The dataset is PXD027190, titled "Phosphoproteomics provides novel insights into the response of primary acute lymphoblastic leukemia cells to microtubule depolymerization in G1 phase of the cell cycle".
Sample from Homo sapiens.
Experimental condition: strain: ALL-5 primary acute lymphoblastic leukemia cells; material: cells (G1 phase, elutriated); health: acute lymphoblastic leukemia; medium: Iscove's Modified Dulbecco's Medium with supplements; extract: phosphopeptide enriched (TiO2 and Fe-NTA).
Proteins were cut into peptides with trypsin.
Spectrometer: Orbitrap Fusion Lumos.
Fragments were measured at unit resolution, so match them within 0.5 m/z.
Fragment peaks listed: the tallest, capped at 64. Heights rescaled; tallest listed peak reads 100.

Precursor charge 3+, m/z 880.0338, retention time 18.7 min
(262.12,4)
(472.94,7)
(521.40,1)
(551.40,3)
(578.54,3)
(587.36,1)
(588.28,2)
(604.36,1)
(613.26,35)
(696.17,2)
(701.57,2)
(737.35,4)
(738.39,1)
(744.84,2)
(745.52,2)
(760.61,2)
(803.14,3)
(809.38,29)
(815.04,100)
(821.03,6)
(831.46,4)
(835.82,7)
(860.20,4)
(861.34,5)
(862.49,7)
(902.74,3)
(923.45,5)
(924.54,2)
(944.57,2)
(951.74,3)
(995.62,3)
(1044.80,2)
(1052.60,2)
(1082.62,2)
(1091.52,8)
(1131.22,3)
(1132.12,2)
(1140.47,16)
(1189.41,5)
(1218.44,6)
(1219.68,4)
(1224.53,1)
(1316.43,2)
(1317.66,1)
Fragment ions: 262.12 is y2 +SR | 551.40 is y5 +SSD | 737.35 is y7 +GE | 923.45 is y9 +GE | 944.57 is b6 | 472.94 is b6++ | 578.54 is b8++ +PN | 951.74 is b14++ | 1189.41 is b19++ | 1218.44 is y12-H3PO4 | 613.26 is b9-H3PO4++ | 744.84 is b11-H3PO4++ | 809.38 is b12-H3PO4++ | 902.74 is b14-H3PO4++ | 995.62 is b16-H3PO4++ | 1140.47 is b19-H3PO4++ | 738.39 is y7 iso1 | 924.54 is y9 iso1
Call: [+229.1629]-TQEISRPNS[+79.9663]PS[+79.9663]EGEGESSDSR
ID confidence: 98%
Close rivals: -
Mods: a TMT 6/10/11-plex tag on the N-terminus, phosphorylation on S9 and phosphorylation on S11
Molecular formula: C95[13C]4H163N30[15N]O49P2
Calculated monoisotopic mass: 2637.0796 Da
Error: +0.0 ppm
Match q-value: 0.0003
Protein: Arginine-glutamic acid dipeptide repeats protein (RERE, Q9P2R6)
Protein's organism: Homo sapiens